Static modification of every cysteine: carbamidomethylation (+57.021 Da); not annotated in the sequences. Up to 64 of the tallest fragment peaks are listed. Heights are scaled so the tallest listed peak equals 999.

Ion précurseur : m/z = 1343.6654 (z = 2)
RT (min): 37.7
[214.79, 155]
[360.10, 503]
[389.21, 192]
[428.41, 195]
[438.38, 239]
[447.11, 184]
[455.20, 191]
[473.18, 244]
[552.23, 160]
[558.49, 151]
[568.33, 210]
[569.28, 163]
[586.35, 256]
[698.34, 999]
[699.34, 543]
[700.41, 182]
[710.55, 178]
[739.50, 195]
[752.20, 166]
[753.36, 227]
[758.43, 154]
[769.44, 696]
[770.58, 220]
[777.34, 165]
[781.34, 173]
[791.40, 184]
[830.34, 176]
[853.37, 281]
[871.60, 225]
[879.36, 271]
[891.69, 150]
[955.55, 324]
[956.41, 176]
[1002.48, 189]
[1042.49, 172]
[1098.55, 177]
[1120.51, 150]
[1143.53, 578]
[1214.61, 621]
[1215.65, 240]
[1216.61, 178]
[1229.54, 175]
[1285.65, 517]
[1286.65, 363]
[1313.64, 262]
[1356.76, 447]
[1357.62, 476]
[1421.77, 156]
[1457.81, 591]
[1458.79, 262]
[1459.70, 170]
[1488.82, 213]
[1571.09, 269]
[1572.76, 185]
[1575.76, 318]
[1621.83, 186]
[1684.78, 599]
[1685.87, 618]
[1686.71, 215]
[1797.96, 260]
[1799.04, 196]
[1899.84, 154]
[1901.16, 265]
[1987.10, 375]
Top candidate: SSGQIIDSTINLTAAATSGEAPYQYK
Confidence: 99%
Modified residues: none | Chemical formula: C116H184N30O43 | Calculated mass: 2685.3134 Da | Explained intensity: 66% | Precursor neutral mass: 2685.316 Da
Peak annotations: {"698.34": "y5", "769.44": "y6", "1214.61": "y11", "1685.87": "y16 13C", "1684.78": "y16", "1457.81": "y14", "1143.53": "y10", "699.34": "y5 13C", "1285.65": "y12", "360.10": "b4", "1357.62": "y13 13C", "1356.76": "y13", "1286.65": "y12 13C", "955.55": "y8", "1313.64": "b13-NH3", "1458.79": "y14 13C", "1797.96": "y17", "586.35": "b6", "473.18": "b5", "1215.65": "y11 13C", "438.38": "y3", "871.60": "b9-H2O", "770.58": "y6 13C", "568.33": "b6-H2O", "1799.04": "y17 13C", "455.20": "b5-H2O", "1002.48": "b10", "1098.55": "b11-H2O", "956.41": "y8 13C", "1229.54": "b12", "1042.49": "y9", "1899.84": "b20-H2O", "558.49": "a6"}

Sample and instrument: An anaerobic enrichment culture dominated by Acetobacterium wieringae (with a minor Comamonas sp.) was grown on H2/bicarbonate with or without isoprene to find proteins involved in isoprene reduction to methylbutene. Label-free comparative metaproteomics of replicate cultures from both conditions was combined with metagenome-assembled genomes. Enzyme used for proteolysis: trypsin. The fragmentation method was HCD, and the measurements were made on Orbitrap Fusion Lumos. Low-resolution MS/MS; allow 0.5 m/z on fragment masses.